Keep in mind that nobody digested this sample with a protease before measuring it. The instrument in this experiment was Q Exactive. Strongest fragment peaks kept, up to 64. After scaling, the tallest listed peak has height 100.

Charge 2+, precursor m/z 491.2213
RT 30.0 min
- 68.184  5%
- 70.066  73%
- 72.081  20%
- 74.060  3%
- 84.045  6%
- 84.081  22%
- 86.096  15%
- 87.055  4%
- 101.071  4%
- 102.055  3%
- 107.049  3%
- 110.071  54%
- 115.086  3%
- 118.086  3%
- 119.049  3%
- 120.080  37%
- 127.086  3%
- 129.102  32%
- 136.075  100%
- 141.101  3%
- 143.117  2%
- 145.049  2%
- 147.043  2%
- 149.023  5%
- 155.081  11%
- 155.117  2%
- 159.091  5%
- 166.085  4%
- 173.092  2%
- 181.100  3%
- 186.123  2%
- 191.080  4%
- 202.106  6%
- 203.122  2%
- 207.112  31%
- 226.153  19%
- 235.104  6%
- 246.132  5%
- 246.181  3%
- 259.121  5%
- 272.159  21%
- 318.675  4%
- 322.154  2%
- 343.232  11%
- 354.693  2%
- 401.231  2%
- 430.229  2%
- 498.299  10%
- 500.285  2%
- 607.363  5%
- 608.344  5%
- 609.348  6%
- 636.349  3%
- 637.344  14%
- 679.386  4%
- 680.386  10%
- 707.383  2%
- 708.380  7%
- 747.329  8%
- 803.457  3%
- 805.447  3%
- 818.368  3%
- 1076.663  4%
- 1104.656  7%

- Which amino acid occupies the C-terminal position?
  The residue is valine (V).

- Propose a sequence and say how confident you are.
  YAGEDCPKV
ID confidence: 98%

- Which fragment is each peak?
  70.066 P immonium | 72.081 V immonium | 84.045 E-H2O immonium | 84.081 K-NH3 immonium | 102.055 E immonium | 118.086 y1 | 136.075 Y immonium | 207.112 a2 | 235.104 b2 | 246.181 y2 | 343.232 y3 | 747.329 y7 | 818.368 y8

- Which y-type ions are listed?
  y1, y2, y3, y7 and y8.

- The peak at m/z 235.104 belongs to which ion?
  At m/z 235.104 the ion is b2, which denotes the first 2 residues (YA), charge 1+.

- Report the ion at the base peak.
  For m/z 136.075, the assignment is Y immonium: the immonium ion of tyrosine.